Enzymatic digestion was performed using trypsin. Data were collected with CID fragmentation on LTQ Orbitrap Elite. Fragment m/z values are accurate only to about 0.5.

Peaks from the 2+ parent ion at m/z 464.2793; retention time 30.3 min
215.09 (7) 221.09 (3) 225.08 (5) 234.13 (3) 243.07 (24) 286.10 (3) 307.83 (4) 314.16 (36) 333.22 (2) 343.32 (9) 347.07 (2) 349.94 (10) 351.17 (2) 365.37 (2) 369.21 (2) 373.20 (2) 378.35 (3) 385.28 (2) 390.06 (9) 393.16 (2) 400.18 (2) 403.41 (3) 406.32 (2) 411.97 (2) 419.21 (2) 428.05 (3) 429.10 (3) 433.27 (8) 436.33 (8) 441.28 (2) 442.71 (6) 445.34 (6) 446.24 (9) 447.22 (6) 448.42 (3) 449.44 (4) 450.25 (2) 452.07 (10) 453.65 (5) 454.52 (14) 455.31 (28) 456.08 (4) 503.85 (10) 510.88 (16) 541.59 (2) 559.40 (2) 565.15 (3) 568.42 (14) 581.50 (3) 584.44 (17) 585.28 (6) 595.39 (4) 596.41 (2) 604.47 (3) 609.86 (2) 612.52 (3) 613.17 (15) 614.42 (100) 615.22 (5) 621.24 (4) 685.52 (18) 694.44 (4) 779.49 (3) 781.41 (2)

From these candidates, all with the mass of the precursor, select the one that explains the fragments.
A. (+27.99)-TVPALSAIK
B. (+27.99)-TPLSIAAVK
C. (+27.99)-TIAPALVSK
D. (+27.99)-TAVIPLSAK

Answer: C

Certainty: 0.90
Assignments: 234.13 -> y2+, 333.22 -> y3+, 446.24 -> y4+, 614.42 -> y6+, 685.52 -> y7+, 343.32 -> y7++, 243.07 -> b2+, 314.16 -> b3+, 595.39 -> b6+, 694.44 -> b7+, 781.41 -> b8+, 225.08 -> b2-H2O+, 393.16 -> b4-H2O+, 215.09 -> a2+, 286.10 -> a3+, 455.31 -> p-H2O++